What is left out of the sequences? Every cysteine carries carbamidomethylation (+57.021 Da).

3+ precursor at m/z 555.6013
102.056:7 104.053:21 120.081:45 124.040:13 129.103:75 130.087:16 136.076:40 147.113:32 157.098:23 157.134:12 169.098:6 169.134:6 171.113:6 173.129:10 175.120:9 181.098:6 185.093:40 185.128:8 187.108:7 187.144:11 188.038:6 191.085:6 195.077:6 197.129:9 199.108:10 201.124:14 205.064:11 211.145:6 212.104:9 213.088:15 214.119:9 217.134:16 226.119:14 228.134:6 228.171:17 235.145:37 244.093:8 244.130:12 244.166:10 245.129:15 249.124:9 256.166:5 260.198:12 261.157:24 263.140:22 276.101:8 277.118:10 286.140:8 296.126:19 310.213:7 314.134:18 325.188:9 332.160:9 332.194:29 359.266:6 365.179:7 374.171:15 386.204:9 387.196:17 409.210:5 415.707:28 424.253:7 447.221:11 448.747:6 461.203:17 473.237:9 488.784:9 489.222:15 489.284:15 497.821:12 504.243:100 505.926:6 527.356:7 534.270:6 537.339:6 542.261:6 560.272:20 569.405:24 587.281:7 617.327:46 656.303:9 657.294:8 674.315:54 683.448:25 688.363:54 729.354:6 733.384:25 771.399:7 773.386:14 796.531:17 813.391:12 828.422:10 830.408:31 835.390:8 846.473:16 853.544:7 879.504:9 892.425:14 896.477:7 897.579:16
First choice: SPFEVNVGM[Oxidation]ALGDANK
How sure: 0.98
Formula: C71H113N19O25S | Calculated monoisotopic mass: 1663.7876 Da | Share of listed intensity explained: 56% | Cleavages seen: 14 of 15 | Protein: Filamin-C (FLNC, Q14315) | Residues: 362-377 | Taxon: Homo sapiens
Ion assignments: 102.06 = immonium E, 104.05 = immonium M, 120.08 = immonium F, 129.10 = y1-H2O, 130.09 = y1-NH3, 147.11 = y1, 157.10 = a2, 157.13 = int AL-CO, 171.11 = int LG, 185.09 = b2, 185.13 = int AL, 205.06 = int GM[Oxidation], 214.12 = int VN, 217.13 = int PF-CO, 244.09 = int GDA, 244.13 = y2-NH3, 245.13 = int PF, 249.12 = int FE-CO, 261.16 = y2, 276.10 = int GM[Oxidation]A, 277.12 = int FE, 286.14 = int LGD, 332.16 = b3, 332.19 = y3, 374.17 = int PFE, 447.22 = y4, 461.20 = b4, 473.24 = int PFEV, 504.24 = y5, 534.27 = p-CH4SO+++, 542.26 = b5-H2O, 560.27 = b5, 587.28 = int PFEVN, 617.33 = y6, 656.30 = b6-H2O, 657.29 = b6-NH3, 674.32 = b6, 688.36 = y7, 771.40 = y8-CH4SO, 773.39 = b7, 828.42 = y9-CH4SO, 830.41 = b8, 892.43 = y9

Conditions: The analysed material came from Homo sapiens. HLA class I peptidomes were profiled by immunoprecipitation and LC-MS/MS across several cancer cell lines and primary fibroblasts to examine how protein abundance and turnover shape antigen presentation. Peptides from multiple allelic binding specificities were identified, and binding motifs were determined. Sample details: material: cells; extract: HLA class I bound peptides (immunoprecipitation); fraction: SCX fraction 1. The spectra were recorded with HCD fragmentation.